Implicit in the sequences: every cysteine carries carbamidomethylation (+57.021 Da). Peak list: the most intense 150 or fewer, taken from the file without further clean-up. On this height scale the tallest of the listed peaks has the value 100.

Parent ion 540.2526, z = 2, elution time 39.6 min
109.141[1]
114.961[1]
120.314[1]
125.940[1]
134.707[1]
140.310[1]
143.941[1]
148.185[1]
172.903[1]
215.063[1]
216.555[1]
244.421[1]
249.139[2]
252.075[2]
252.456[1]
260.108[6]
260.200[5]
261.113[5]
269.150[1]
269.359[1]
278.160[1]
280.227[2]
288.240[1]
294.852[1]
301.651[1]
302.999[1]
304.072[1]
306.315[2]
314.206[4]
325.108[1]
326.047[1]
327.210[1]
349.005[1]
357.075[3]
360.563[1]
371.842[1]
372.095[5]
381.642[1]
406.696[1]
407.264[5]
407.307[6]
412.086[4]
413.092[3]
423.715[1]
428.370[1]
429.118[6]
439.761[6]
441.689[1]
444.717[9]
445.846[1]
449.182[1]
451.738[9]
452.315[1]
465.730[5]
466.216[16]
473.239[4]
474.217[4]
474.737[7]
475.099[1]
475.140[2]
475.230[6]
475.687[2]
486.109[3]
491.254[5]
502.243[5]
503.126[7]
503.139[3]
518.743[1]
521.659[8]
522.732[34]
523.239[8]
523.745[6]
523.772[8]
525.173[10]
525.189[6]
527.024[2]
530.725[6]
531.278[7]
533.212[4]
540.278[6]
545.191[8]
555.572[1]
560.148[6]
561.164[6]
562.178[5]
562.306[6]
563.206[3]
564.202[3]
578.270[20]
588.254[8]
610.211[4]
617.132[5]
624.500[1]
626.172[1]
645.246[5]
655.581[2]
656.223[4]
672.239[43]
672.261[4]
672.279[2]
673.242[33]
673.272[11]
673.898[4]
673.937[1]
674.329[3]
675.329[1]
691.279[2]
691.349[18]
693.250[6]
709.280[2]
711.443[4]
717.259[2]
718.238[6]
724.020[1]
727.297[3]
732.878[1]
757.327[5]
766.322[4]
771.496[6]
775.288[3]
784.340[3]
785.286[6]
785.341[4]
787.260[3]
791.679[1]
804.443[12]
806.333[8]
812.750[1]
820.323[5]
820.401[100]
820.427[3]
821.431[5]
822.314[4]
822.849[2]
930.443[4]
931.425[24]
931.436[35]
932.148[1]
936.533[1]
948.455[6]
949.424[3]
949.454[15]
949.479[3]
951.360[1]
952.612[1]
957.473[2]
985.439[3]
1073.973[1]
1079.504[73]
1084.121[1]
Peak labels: 260.200 y2; 407.264 y3; 820.401 y6; 948.455 y7; 474.737 y7^2; 260.108 b2; 503.139 b3; 560.148 b4; 820.323 b6; 931.436 y7-NH3; 466.216 y7-NH3^2; 486.109 b3-NH3; 656.223 b5-NH3; 475.140 a3; 1079.504 precursor; 429.118 internal-QY[+79.9663]G
Best candidate: MQY[+79.9663]GLFLK [very strong]
PTMs: phosphorylation on Y3
Molecular formula: C48H75N10O14PS
Monoisotopic mass: 1078.4923 Da
Bond coverage: 6 of 7
From protein: DNA primase large subunit (PRIM2, P49643)
Organism: Homo sapiens
Precursor neutral mass: 1078.491 Da

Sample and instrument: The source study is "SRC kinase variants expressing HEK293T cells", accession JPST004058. Species of origin: Homo sapiens. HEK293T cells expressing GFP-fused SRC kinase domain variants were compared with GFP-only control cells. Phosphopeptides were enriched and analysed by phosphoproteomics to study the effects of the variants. Digestion enzyme: trypsin.